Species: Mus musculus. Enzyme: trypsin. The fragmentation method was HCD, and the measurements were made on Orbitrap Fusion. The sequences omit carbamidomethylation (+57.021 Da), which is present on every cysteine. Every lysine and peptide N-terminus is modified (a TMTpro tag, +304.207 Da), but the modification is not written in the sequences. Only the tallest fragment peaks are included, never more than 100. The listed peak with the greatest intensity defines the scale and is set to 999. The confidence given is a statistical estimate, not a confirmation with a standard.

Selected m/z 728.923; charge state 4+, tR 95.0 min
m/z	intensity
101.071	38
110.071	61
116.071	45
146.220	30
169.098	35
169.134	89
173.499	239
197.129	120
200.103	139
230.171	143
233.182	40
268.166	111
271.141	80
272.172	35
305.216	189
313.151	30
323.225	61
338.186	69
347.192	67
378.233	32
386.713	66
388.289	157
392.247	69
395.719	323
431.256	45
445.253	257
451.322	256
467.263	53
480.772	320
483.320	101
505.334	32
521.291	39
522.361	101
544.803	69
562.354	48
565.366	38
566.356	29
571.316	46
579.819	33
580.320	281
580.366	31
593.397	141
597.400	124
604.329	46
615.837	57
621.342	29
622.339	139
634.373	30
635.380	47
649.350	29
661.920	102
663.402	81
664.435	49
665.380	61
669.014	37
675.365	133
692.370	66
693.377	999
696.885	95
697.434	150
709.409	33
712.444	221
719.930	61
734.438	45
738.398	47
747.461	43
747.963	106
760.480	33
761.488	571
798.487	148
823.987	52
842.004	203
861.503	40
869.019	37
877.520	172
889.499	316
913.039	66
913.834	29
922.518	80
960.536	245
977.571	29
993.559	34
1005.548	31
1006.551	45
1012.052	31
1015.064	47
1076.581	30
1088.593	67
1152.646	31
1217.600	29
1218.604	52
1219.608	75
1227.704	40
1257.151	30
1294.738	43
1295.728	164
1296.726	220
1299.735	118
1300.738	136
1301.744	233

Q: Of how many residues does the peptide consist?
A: Residues: 21.

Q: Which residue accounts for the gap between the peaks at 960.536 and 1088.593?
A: Peak-to-peak difference 128.057; matches glutamine (Q), residue mass 128.059.

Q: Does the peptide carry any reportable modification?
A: No, none.

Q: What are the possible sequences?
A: SETAPVAQAASTATEKPAAAK, probability 90%

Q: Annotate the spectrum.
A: 101.071 [Q immonium]; 169.098 [internal AP]; 169.134 [internal PV-CO]; 197.129 [internal PV]; 200.103 [internal AQ]; 268.166 [internal APV]; 271.141 [internal AQA]; 305.216 [cleaved tag]; 392.247 [b1]; 451.322 [y1]; 467.263 [internal PVAQA]; 505.334 [y2-NH3]; 521.291 [b2]; 522.361 [y2]; 562.354 [internal EK]; 593.397 [y3]; 597.400 [y6^2+]; 604.329 [b3-H2O]; 622.339 [b3]; 661.920 [y7^2+]; 663.402 [internal TEK]; 664.435 [y4]; 665.380 [a4]; 675.365 [b4-H2O]; 693.377 [b4]; 712.444 [y8^2+]; 734.438 [internal ATEK]; 747.963 [y9^2+]; 761.488 [y5]; 798.487 [y10^2+]; 842.004 [y11^2+]; 861.503 [a6]; 877.520 [y12^2+]; 889.499 [b6]; 913.039 [y13^2+]; 960.536 [b7]; 1088.593 [b8]
Probably mixed in: SLEIEEK, 2+, precursor 728.43. Ions: 580.366 [y2]; 634.373 [b3]; 709.409 [y3]; 747.461 [b4]; 1005.548 [b6]